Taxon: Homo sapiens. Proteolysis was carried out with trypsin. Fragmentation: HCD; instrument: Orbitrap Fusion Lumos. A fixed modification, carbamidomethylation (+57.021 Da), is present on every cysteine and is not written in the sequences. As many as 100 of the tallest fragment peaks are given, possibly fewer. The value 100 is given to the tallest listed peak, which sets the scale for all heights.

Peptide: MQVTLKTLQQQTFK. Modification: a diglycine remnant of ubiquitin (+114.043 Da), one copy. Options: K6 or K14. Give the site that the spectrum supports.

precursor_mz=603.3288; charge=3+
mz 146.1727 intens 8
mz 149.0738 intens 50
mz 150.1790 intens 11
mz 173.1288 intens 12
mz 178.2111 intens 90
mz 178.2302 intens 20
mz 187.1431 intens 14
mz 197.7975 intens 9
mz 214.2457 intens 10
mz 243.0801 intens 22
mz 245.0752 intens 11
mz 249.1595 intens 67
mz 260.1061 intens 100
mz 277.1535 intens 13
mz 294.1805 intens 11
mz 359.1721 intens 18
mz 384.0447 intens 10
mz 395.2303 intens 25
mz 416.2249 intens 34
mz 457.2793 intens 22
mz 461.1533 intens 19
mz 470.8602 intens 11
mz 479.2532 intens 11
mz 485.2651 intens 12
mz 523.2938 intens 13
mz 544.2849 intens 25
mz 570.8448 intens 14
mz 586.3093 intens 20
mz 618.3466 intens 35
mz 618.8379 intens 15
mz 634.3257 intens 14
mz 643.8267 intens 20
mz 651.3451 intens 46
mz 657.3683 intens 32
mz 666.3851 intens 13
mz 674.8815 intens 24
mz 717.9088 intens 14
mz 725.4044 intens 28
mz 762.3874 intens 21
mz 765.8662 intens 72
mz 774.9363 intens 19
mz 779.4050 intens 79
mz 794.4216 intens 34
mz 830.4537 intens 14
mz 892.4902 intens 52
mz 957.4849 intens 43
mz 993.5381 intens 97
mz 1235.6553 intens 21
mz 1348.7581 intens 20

The modification is assigned to K6: MQVTLK[+114.0429]TLQQQTFK. Localization to K6 is in line with y(6) at 779.4050, y(7) at 892.4902 and y(8) at 993.5381; localization to K14 is not.

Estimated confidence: 99%
Interpreted peaks: b(2)-NH3 243.0801 | b(2) 260.1061 | y(2)-NH3 277.1535 | y(2) 294.1805 | b(3) 359.1721 | y(3) 395.2303 | internal TLK[+114.0429] 457.2793 | y(4) 523.2938 | y(9)²⁺ 618.3466 | y(5)-NH3 634.3257 | y(5) 651.3451 | y(10)²⁺ 674.8815 | y(11)²⁺ 725.4044 | y(6)-NH3 762.3874 | y(12)²⁺ 774.9363 | y(6) 779.4050 | y(13)-NH3²⁺ 830.4537 | y(7) 892.4902 | y(8) 993.5381 | y(9) 1235.6553 | y(10) 1348.7581